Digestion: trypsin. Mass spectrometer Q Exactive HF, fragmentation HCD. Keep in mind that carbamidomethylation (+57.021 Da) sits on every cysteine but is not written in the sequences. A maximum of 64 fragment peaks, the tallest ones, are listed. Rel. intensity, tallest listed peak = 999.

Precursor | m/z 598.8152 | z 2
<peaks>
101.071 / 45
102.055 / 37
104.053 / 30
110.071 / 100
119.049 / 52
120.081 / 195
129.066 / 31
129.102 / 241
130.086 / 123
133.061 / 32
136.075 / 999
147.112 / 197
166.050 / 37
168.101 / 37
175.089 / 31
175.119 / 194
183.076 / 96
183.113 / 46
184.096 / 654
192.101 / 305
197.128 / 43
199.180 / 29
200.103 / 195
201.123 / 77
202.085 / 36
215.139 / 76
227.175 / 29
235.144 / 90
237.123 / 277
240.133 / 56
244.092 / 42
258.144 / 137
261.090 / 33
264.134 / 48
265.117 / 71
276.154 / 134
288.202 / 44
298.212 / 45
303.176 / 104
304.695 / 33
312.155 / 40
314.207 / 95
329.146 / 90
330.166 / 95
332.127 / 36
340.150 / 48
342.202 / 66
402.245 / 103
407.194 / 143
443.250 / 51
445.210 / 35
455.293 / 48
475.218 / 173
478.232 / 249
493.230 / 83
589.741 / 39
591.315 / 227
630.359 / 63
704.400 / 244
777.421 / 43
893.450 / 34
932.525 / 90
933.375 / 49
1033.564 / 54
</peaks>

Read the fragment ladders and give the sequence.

Precursor record: m/z 598.8152 | charge 2+ | neutral mass 1195.616 Da.

y series, C-terminal end first, starting from the mass of water plus a proton (19.018):
y1 147.112: +128.094 = K
y2 276.154: +129.042 = E
y3 407.194: +131.040 = M
y4 478.232: +71.038 = A
y5 591.315: +113.083 = L/I
y6 704.400: +113.085 = L/I
y(n) 1033.564: +329.164 = a gap, left open
Going from the last y ion to the whole peptide (MH+): 163.06 = Y

b-ion series, N-terminus onward, starting at 1.007 (a proton):
b2 265.117: +264.110 = perhaps T + Y (order unknown)
b(n) 493.230: +228.113 = perhaps D + L/I, or E + V, or M + P (order unknown)

Joining the ladders at b 265.117 and y 1033.564: 101.05 = T

Together the steps give YT{228.113}LLAMEK, with each open stretch written as its mass. L = Leu or Ile.

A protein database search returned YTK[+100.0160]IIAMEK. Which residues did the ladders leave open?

The gap of 228.113 is K[+100.0160], calculated 228.111.
Peptide mass: 1195.616 Da (calculated).

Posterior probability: 99%
What each peak is: 136.075 = immonium Y, 237.123 = a2, 478.232 = y4, 704.400 = y6, 129.102 = y1-H2O, 591.315 = y5, 147.112 = y1, 475.218 = b3-H2O, 407.194 = y3, 258.144 = y2-H2O, 276.154 = y2, 130.086 = y1-NH3, 330.166 = internal TK[+100.0160], 314.207 = internal K[+100.0160]I-CO, 493.230 = b3, 265.117 = b2, 342.202 = internal K[+100.0160]I, 1033.564 = y8, 443.250 = internal TK[+100.0160]I, 298.212 = internal IIA, 312.155 = internal TK[+100.0160]-H2O, 102.055 = immonium E, 332.127 = internal AME, 445.210 = internal IAME, 261.090 = internal ME, 104.053 = immonium M, 227.175 = internal II, 199.180 = internal II-CO